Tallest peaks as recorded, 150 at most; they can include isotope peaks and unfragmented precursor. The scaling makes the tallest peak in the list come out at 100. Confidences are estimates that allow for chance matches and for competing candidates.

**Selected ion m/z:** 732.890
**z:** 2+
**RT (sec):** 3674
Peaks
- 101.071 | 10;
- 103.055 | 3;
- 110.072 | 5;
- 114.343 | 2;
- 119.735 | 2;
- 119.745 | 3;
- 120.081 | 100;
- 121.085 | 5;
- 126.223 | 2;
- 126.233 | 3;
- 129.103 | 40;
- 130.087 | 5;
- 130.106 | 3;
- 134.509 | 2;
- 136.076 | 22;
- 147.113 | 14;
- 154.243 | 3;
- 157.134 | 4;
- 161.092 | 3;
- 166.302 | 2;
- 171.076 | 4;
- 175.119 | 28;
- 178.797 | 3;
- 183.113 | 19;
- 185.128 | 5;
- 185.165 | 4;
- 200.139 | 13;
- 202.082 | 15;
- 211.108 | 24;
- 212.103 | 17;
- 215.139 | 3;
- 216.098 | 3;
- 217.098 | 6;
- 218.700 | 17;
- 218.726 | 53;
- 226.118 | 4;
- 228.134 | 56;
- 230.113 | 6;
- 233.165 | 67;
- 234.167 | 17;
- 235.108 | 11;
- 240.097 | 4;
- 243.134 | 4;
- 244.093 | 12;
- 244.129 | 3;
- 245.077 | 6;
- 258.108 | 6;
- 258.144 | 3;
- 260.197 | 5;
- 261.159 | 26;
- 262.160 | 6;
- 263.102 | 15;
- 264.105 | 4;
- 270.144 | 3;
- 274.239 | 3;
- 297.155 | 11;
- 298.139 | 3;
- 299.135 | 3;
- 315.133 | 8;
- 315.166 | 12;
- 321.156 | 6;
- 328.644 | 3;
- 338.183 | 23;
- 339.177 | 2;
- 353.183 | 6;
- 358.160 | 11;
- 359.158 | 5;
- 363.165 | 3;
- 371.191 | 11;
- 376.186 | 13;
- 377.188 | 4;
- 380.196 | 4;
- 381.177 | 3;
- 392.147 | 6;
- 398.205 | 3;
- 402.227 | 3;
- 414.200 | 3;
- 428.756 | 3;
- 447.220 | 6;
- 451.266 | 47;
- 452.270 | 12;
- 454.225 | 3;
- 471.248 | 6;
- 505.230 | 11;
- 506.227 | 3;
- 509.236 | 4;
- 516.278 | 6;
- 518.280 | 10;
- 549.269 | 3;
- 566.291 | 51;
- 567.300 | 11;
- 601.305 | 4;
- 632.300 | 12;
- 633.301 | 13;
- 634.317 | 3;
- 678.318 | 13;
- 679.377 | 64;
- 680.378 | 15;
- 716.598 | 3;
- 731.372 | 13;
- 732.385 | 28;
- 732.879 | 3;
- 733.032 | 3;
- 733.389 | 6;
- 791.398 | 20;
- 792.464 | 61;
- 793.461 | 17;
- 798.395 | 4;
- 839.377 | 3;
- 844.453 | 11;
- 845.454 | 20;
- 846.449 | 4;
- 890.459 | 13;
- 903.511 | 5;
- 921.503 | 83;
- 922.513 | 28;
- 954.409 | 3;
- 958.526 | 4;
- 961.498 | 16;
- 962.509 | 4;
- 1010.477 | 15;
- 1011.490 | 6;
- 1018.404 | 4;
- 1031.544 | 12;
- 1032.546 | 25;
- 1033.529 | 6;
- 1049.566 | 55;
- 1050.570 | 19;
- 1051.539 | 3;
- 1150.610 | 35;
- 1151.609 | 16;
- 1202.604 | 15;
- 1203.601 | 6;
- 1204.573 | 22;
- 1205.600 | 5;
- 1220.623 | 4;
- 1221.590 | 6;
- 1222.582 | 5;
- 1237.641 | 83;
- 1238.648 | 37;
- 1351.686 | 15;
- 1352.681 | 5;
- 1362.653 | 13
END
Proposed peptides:
  INSTQELLDIYR (prob. 99%)
Modified residues: none
Chemical formula: C64H105N17O22
Calculated monoisotopic mass: 1463.7620 Da
Protein: Protein Turandot A (TotA, Q8IN44)
Residues: 48-59
Measured neutral mass: 1463.765 Da
Assigned peaks: 921.503 y7 | 1237.641 y10 | 679.377 y5 | 792.464 y6 | 228.134 b2 | 1049.566 y8 | 566.291 y4 | 451.266 y3 | 1238.648 y10 isotope | 1150.610 y9 | 175.119 y1 | 922.513 y7 isotope | 211.108 b2-NH3 | 338.183 y2 | 136.076 imm. Y | 1050.570 y8 isotope | 212.103 TQ-H2O internal | 793.461 y6 isotope | 1151.609 y9 isotope | 202.082 NS internal | 1351.686 y11 | 680.378 y5 isotope | 200.139 a2 | 1031.544 y8-H2O | 315.166 b3 | 452.270 y3 isotope | 371.191 QEL internal | 297.155 b3-H2O | 101.071 imm. Q | 258.108 QE internal | 230.113 TQ internal | 321.156 y2-NH3 | 516.278 y8-H2O++ | 353.183 QEL-H2O internal | 471.248 ELLD internal | 1352.681 y11 isotope | 359.158 TQE internal | 243.134 EL internal | 1220.623 y10-NH3 | 240.097 QE-H2O internal | 549.269 y4-NH3 | 298.139 b3-NH3 | 398.205 b4-H2O | 215.139 EL-CO internal
Likely co-fragmented peptide: FINEAVLC(+57.02)LEEK [z=2] - 147.113 y1 | 261.159 b2 | 518.280 y4 | 791.398 y6 | 890.459 y7 | 961.498 y8

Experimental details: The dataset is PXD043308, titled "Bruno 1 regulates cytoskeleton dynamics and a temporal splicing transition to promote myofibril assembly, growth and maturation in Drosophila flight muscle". Sampled organism(s): Drosophila melanogaster. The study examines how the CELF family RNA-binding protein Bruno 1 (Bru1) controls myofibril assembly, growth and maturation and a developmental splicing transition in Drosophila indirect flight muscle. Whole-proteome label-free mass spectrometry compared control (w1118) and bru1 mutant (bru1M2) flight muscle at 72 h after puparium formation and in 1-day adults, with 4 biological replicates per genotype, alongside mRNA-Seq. Peptides were generated by digestion with trypsin. Fragmentation was carried out by HCD, with Q Exactive HF as the instrument.